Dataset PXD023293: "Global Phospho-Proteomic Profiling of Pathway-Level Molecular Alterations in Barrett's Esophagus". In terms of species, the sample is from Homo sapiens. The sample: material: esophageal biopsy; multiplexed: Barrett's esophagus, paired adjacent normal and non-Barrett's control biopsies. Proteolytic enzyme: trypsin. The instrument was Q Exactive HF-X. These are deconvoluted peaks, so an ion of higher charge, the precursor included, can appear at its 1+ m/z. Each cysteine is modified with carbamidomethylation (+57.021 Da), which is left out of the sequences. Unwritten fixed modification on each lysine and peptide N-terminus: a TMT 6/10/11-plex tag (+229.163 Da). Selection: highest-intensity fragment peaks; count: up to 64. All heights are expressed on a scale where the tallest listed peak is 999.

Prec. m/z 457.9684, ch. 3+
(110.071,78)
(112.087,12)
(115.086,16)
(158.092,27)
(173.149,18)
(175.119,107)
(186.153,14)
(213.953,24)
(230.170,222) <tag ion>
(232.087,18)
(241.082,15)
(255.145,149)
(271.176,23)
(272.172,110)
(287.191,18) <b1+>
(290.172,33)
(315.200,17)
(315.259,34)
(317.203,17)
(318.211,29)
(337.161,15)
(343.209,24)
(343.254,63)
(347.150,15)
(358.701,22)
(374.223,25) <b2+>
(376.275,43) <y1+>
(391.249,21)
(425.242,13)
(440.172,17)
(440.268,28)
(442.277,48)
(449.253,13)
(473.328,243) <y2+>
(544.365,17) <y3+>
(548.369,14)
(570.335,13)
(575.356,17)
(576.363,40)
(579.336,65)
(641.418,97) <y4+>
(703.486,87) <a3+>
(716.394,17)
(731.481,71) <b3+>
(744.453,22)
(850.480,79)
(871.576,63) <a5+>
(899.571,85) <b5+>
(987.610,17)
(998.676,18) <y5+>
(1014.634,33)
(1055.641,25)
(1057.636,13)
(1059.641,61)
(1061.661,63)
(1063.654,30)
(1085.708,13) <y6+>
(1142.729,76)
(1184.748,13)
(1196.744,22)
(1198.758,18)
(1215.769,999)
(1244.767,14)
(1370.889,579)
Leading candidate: GSKPAPK
Match probability: 99%
Mods: only the fixed ones | Theoretical neutral mass: 1370.8854 Da | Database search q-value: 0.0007 | Precursor neutral mass: 1370.883 Da